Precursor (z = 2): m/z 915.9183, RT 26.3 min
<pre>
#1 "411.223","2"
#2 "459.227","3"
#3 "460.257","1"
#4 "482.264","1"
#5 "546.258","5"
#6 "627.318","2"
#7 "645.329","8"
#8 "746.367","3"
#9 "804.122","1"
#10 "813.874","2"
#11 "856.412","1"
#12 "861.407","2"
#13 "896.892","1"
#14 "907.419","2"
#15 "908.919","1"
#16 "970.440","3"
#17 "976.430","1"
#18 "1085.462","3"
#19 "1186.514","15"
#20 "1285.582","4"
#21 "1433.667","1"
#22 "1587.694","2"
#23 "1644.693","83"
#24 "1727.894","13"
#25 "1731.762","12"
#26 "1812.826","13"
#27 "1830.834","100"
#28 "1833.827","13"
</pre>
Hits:
1) VSPDFVTDDNC[+57.0215]VATYK (confidence 0.99)
Intensity explained: 56%; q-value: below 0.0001
Annotated peaks:
- y3, 411.223
- internal PDFV, 459.227
- y4, 482.264
- b5, 546.258
- b6-H2O, 627.318
- b6, 645.329
- b7, 746.367
- y14-H2O++, 813.874
- b8, 861.407
- precursor-NH3++, 907.419
- y8, 970.440
- b9, 976.430
- y9, 1085.462
- y10, 1186.514
- y11, 1285.582
- y15, 1731.762
- precursor, 1830.834

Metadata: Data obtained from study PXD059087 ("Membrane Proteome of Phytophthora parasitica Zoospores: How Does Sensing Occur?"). Sample organism: Phytophthora nicotianae. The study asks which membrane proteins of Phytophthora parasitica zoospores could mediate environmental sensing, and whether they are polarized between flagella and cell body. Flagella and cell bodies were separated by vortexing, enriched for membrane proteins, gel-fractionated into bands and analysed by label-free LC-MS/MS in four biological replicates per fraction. The sample: material: zoospore flagella membrane fraction; time: zoospore stage; medium: V8 liquid medium, then 2% water agar for 7 days, zoospores released in water; extract: membrane-enriched (Mem-PER), SDS-PAGE gel band in-gel tryptic digest. Peptides were produced with trypsin as the protease. For these measurements the instrument was timsTOF Pro.